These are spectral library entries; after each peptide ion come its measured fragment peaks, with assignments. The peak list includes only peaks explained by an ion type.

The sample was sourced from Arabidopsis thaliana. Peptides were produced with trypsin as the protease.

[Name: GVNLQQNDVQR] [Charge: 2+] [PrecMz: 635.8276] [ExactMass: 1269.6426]
# ProductMz, RA, label
157.097, 0.174, b2
175.118, 0.190, y1
200.139, 0.173, int(NL-CO)
214.118, 0.019, int(VN)
228.134, 0.072, int(NL)
242.149, 0.020, int(LQ)
253.127, 0.030, b3-H2O
271.139, 0.448, b3
286.150, 0.035, y2-NH3
303.177, 0.123, y2
367.197, 0.097, b4-NH3
384.224, 0.041, b4
402.245, 0.191, y3
435.216, 0.025, y7-H2O++
495.255, 0.026, b5-NH3
517.271, 0.123, y4
614.291, 0.031, y5-NH3
631.313, 0.303, y5
741.361, 0.087, y6-H2O
742.350, 0.158, y6-NH3
759.371, 0.673, y6
869.416, 0.077, b8
870.407, 0.286, y7-NH3
887.429, 1.000, y7
1000.512, 0.383, y8
1114.556, 0.197, y9
Assignment confidence: very strong, 99%

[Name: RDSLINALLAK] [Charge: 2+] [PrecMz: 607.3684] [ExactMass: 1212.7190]
# ProductMz, RA, label
147.112, 0.250, y1
157.133, 0.043, int(AL-CO)
158.092, 0.105, int(NA-CO)
185.128, 0.022, int(AL)
186.087, 0.117, int(NA)
200.138, 0.075, y2-H2O
201.121, 0.029, y2-NH3
218.149, 0.333, y2
255.107, 0.019, b2-NH3
272.134, 0.025, b2
293.171, 0.018, b5++
299.171, 0.050, int(INA)
331.233, 0.175, y3
350.192, 0.092, b6++
385.709, 0.306, b7++
442.252, 0.067, b8++
444.315, 0.019, y4
472.249, 0.116, b4
585.335, 0.120, b5
598.854, 0.079, p-NH3++
699.376, 0.380, b6
742.417, 0.207, a7
753.389, 0.033, b7-NH3
770.413, 0.812, b7
855.507, 0.376, a8
866.475, 0.055, b8-NH3
883.496, 1.000, b8
968.580, 0.336, a9
996.579, 0.467, b9
1039.624, 0.190, a10
1067.614, 0.364, b10
Assignment confidence: very strong, 99%